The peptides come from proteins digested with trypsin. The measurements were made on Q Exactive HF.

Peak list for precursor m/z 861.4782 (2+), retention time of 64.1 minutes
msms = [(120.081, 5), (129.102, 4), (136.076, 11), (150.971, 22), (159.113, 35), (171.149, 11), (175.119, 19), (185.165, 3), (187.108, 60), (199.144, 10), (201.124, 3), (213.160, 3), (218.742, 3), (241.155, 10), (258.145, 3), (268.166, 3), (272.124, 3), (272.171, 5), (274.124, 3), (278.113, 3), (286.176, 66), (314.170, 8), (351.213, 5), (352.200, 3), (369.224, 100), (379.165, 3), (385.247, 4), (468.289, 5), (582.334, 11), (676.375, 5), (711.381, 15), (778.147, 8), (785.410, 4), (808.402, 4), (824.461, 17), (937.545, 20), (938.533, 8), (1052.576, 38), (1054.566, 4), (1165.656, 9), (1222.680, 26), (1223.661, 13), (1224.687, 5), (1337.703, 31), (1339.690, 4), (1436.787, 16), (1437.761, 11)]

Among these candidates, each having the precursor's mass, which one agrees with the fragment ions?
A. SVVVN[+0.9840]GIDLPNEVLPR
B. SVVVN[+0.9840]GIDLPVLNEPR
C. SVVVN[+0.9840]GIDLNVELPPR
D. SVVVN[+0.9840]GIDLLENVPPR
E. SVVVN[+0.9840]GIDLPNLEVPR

Result: D, SVVVN[+0.9840]GIDLLENVPPR. b and y ion matches: 13 for A, 13 for B, 14 for C, 17 for D and 13 for E.

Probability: 0.98
Identified fragments: a2 at 159.113; VV-CO internal at 171.149; y1 at 175.119; b2 at 187.108; VV internal at 199.144; b3-H2O at 268.166; VN[+0.9840]G internal at 272.124; y2 at 272.171; b3 at 286.176; VVN[+0.9840] internal at 314.170; y3-H2O at 351.213; y3-NH3 at 352.200; y3 at 369.224; b4 at 385.247; y4 at 468.289; y5 at 582.334; y6 at 711.381; b8 at 785.410; y7 at 824.461; y8 at 937.545; y9 at 1052.576; y10 at 1165.656; y11 at 1222.680; y12 at 1337.703; y13 at 1436.787